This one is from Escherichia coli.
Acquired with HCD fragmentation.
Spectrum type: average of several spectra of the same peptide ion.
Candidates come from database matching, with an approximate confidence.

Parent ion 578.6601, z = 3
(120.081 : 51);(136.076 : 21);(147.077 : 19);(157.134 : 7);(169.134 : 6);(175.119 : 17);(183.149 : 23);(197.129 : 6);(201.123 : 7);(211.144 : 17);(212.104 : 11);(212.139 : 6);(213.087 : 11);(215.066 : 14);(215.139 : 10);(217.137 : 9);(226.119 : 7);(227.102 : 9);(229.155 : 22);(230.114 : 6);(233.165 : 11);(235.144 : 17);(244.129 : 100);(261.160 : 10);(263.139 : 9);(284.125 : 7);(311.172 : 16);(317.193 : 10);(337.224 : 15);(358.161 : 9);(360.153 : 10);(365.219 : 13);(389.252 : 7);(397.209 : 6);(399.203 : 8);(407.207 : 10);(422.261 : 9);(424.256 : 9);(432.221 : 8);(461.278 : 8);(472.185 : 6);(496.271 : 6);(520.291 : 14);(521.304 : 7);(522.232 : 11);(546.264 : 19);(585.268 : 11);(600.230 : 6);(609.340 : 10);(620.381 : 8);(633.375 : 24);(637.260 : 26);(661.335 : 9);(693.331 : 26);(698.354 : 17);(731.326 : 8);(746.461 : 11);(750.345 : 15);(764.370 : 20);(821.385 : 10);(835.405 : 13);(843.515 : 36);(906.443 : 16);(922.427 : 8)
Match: IFVTPDFAPLLMTIR 0.99
PTMs: none | Calculated monoisotopic mass: 1732.9586 Da | Bond coverage: 8 of 14
Fragment annotation: {"175.12": "y1", "389.25": "y3", "520.29": "y4", "633.38": "y5", "317.19": "y5²⁺", "746.46": "y6", "843.52": "y7", "422.26": "y7²⁺", "261.16": "b2", "461.28": "b4", "365.22": "y6-NH3²⁺", "233.17": "a2", "360.15": "int(PDF)", "120.08": "Imm-F", "521.30": "y4 iso1"}